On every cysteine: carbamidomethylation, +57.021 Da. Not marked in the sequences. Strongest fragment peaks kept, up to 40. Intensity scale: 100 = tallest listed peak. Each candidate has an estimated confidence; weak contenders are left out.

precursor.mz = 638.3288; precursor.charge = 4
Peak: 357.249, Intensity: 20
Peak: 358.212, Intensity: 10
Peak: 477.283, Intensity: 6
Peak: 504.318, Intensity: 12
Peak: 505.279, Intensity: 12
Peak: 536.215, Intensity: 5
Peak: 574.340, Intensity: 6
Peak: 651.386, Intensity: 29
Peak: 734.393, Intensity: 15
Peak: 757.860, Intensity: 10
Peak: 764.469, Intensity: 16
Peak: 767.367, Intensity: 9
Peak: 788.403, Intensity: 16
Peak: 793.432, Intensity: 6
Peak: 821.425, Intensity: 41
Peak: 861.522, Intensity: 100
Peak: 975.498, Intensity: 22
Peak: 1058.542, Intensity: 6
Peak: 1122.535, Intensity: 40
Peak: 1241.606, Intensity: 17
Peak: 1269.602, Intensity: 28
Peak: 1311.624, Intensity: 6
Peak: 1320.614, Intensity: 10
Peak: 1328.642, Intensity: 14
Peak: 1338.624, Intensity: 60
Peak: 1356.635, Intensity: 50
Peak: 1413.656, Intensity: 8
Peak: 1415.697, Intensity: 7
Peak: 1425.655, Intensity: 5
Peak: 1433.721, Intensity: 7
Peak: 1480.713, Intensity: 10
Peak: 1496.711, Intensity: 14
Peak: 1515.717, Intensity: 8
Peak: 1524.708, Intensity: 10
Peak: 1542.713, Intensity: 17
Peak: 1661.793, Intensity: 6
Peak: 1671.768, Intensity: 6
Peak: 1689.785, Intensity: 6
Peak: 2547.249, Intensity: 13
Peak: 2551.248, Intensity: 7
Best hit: IRPETHSPGM(+15.99)FSWFPIFFPIK
Chance of being right: 80%
Lower-ranked matches: IRPETHSP(+15.99)GMFSWFPIFFPIK, probability 15%
Same sequence; the site is what is uncertain.
From protein: Protein arginine N-methyltransferase 5 (Prmt5, Q8CIG8)
Location: 567-587
Neutral mass: 2549.286 Da
Labelled peaks under the best match:
- y3+, 357.249
- internal-FPI, 358.212
- y4+, 504.318
- internal-FPIF, 505.279
- internal-PGM(+15.99)FS, 536.215
- y5+, 651.386
- b6+, 734.393
- y6+, 764.469
- y12++, 788.403
- a7+, 793.432
- b7+, 821.425
- y7+, 861.522
- b9+, 975.498
- b10-CH4SO+, 1058.542
- b10+, 1122.535
- a11+, 1241.606
- b11+, 1269.602
- a12+, 1328.642
- b12-H2O+, 1338.624
- b12+, 1356.635
- b13-H2O+, 1524.708
- b13+, 1542.713
- a14+, 1661.793
- b14-H2O+, 1671.768
- b14+, 1689.785

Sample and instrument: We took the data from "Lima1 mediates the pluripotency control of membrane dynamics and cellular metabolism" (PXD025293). Taxon: Mus musculus. Enzyme: trypsin. Data were collected on timsTOF Pro. Peaks come from MaxQuant's processed lists, in which most multiply charged fragments are given as 1+.